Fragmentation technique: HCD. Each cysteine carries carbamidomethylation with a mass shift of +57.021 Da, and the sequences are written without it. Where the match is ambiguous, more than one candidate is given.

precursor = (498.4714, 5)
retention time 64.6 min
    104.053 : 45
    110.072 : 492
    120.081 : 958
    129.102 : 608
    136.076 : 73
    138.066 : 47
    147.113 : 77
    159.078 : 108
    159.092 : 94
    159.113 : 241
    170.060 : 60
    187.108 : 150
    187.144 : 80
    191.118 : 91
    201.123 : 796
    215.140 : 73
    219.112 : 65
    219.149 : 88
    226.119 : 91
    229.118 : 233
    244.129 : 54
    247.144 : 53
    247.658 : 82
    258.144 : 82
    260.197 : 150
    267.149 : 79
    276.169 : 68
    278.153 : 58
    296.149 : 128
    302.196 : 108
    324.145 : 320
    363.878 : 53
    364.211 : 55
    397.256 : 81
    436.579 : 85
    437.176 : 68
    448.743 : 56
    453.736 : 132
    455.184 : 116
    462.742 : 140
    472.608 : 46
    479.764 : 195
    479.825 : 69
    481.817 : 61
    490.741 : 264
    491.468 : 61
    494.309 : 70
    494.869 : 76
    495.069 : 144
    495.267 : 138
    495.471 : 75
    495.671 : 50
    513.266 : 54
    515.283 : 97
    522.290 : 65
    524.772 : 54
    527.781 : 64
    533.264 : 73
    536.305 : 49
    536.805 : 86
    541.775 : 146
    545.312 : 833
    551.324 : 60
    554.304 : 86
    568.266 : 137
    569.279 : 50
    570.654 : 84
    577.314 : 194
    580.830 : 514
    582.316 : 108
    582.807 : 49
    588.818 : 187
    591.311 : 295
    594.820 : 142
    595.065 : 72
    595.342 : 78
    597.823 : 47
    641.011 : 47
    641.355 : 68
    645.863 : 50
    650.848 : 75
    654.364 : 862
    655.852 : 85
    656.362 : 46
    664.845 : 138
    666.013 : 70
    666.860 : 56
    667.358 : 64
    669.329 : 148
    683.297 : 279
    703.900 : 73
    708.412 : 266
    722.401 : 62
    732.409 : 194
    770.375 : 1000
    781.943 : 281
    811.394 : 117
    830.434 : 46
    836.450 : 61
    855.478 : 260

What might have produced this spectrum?
HWMLDKLTGVFAPRPSTGPHKL [99%]

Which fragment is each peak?
120.08 imm. F | 654.36 y12²⁺ | 545.31 y10²⁺ | 201.12 internal LD-CO | 580.83 y11²⁺ | 110.07 imm. H | 324.15 b2 | 591.31 b10²⁺ | 683.30 b5 | 229.12 internal LD | 732.41 y14²⁺ | 260.20 y2 | 541.78 b9²⁺ | 495.07 p-NH3⁵⁺ | 462.74 b7²⁺ | 495.27 p-NH3⁵⁺ isotope | 664.85 b11²⁺ | 568.27 b4 | 453.74 b7-H2O²⁺ | 296.15 a2 | 811.39 b6 | 455.18 b3 | 159.08 internal TG | 159.09 imm. W | 191.12 internal FA-CO | 436.58 y12³⁺ | 247.66 y4²⁺ | 258.14 internal TGV | 397.26 y3 | 187.14 internal LT-CO | 494.87 p-H2O⁵⁺ | 495.47 p-NH3⁵⁺ 2nd isotope | 215.14 internal LT | 533.26 b9-NH3²⁺ | 703.90 y13²⁺ | 494.31 y4 | 276.17 y5²⁺ | 437.18 b3-H2O | 219.11 internal FA | 522.29 y15³⁺ | 722.40 y20³⁺ | 551.32 y5 | 364.21 y10³⁺ isotope | 244.13 internal DK | 513.27 b8²⁺ | 363.88 y10³⁺ | 247.14 y7³⁺ | 495.67 p-NH3⁵⁺ 3rd isotope | 536.31 y10-H2O²⁺ | 104.05 imm. M

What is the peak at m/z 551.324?
m/z 551.324 is identified as y5, representing the last 5 residues (GPHKL), charge 1+.